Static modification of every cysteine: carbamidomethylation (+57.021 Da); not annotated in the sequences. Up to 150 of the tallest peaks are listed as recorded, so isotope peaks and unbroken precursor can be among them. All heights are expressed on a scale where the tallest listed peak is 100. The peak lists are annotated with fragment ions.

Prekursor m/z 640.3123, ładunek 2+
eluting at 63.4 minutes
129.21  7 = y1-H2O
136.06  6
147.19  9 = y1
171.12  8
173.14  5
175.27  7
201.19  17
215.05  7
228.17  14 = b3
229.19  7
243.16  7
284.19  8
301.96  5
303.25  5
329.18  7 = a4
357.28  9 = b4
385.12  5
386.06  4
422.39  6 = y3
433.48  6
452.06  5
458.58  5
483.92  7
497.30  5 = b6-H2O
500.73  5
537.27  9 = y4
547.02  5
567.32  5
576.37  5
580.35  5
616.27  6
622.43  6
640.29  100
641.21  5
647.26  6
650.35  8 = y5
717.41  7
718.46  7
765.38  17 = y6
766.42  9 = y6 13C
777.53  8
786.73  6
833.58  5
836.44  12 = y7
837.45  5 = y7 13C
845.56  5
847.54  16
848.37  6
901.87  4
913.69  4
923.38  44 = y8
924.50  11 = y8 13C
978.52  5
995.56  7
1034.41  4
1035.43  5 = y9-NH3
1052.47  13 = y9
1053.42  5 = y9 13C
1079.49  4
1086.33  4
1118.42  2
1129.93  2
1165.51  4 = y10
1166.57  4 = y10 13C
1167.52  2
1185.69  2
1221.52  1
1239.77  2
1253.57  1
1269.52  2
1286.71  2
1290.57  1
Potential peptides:
1. GGLESADIDQFK: secure
Precursor error: +0.7 ppm
Intensity explained: 35%
Bonds covered: 9 of 11
Protein: Transferrin receptor protein 1 (tfr1a, Q5MPX4)
Residues: 731-742
Measured neutral mass: 1278.610 Da

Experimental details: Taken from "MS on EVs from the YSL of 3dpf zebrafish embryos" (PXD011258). Sample from Danio rerio. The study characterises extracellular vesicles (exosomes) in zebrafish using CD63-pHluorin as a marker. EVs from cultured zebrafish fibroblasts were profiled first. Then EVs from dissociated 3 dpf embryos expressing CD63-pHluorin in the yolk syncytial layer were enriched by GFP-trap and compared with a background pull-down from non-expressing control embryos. Sample details: material: extracellular vesicles. The enzyme used for digestion was trypsin. Note that the data were acquired on LTQ Orbitrap with HCD fragmentation. Expect fragment mass errors of up to 0.5 m/z.